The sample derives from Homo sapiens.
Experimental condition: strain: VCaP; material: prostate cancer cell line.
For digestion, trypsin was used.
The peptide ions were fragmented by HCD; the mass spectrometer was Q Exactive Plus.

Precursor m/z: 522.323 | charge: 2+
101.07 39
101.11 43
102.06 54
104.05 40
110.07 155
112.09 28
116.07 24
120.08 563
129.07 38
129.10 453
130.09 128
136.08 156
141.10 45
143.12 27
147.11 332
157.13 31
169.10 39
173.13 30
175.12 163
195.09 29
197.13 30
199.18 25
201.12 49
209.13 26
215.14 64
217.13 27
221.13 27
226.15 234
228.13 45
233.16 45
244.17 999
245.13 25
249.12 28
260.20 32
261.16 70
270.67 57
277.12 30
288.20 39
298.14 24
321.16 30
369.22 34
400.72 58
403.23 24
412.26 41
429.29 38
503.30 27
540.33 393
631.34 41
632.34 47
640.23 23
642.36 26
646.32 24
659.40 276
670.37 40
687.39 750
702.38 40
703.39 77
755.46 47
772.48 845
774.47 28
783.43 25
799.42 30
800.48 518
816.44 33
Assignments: 147.11 = y1 | 244.17 = y2 | 412.26 = b4 | 540.33 = b5 | 270.67 = b5^2+ | 687.39 = b6 | 800.48 = b7 | 129.10 = y1-H2O | 130.09 = y1-NH3 | 226.15 = y2-H2O | 670.37 = b6-NH3 | 659.40 = a6 | 772.48 = a7 | 233.16 = internal-FI-CO | 261.16 = internal-FI | 101.07 = imm. Q | 101.11 = imm. K | 112.09 = imm. R-NH3 | 120.08 = imm. F
Best hit: RLAAQFIPK
Reliability: high
Chemical formula: C49H82N14O11 | Share of listed intensity explained: 75% | Bonds covered: 5 of 8 | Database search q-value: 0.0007 | Source protein: Apoptosis inhibitor 5 (API5, Q9BZZ5) | Position in protein: 43-51 | Organism: Homo sapiens